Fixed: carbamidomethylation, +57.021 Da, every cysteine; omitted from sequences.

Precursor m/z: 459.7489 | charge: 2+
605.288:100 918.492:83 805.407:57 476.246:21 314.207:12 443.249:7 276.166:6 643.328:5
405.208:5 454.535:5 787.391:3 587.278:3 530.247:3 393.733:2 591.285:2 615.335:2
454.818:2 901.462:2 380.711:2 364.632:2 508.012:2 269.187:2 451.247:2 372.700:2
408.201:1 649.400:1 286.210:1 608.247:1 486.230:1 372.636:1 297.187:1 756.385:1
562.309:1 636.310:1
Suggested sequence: LK(lac)EAETR
ID confidence: high, 90%
PTMs: lactylation on K2
Molecular formula: C38H67N11O15
Calculated mass: 917.4818 Da
Precursor mass error: +1.6 ppm
Bond coverage: 5 of 6
Precursor neutral mass: 917.483 Da
Fragment ions:
605.288:100[y5] 918.492:83[parent] 805.407:57[y6] 476.246:21[y4] 314.207:12[b2] 443.249:7[b3] 276.166:6[y2] 643.328:5[b5]
405.208:5[y3] 454.535:5[n/a] 787.391:3[y6-18] 587.278:3[y5-18] 530.247:3[int. K(lac)EAE] 393.733:2[n/a] 591.285:2[n/a] 615.335:2[a5]
454.818:2[n/a] 901.462:2[n/a] 380.711:2[n/a] 364.632:2[n/a] 508.012:2[n/a] 269.187:2[n/a] 451.247:2[n/a] 372.700:2[n/a]
408.201:1[n/a] 649.400:1[n/a] 286.210:1[a2] 608.247:1[n/a] 486.230:1[n/a] 372.636:1[n/a] 297.187:1[n/a] 756.385:1[n/a]
562.309:1[n/a] 636.310:1[n/a]

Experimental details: The specimen is from Mus musculus. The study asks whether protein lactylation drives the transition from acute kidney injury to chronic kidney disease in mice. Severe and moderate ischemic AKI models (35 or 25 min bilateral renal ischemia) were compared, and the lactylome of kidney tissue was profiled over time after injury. The proteins had been digested by trypsin. Acquisition instrument: timsTOF Pro. The software merged each recognised isotope cluster into one peak at charge 1.